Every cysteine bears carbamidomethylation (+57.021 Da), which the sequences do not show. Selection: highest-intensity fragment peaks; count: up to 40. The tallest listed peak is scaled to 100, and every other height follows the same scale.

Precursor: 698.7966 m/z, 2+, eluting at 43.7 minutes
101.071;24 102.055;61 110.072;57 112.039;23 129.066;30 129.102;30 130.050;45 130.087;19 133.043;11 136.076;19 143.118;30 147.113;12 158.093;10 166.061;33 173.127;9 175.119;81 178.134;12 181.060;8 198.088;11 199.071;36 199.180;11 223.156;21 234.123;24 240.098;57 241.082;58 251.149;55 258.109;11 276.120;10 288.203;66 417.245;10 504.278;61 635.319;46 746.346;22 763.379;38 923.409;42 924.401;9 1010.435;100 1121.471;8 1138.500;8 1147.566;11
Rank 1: [Acetyl]-SEQSCQMSELR (confidence 99%)
PTMs: acetylation on the N-terminus
Chemical formula: C53H89N17O23S2
Calculated mass: 1395.5759 Da
Error: +2.0 ppm
Intensity explained: 62%
Protein's organism: Homo sapiens
Residues whose order the peaks leave open: none
Peak assignments:
| m/z | ion |
|---|---|
| 101.071 | imm. Q |
| 102.055 | a1 |
| 130.050 | b1 |
| 133.043 | imm. C(cam) |
| 158.093 | y1-NH3 |
| 175.119 | y1 |
| 240.098 | EQ-H2O internal |
| 241.082 | b2-H2O |
| 258.109 | EQ internal |
| 288.203 | y2 |
| 417.245 | y3 |
| 504.278 | y4 |
| 635.319 | y5 |
| 746.346 | y6-NH3 |
| 763.379 | y6 |
| 923.409 | y7 |
| 1010.435 | y8 |
| 1121.471 | y9-NH3 |
| 1138.500 | y9 |

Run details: Source species: Homo sapiens. Protease for the digest: trypsin. Peptide fragmentation: HCD.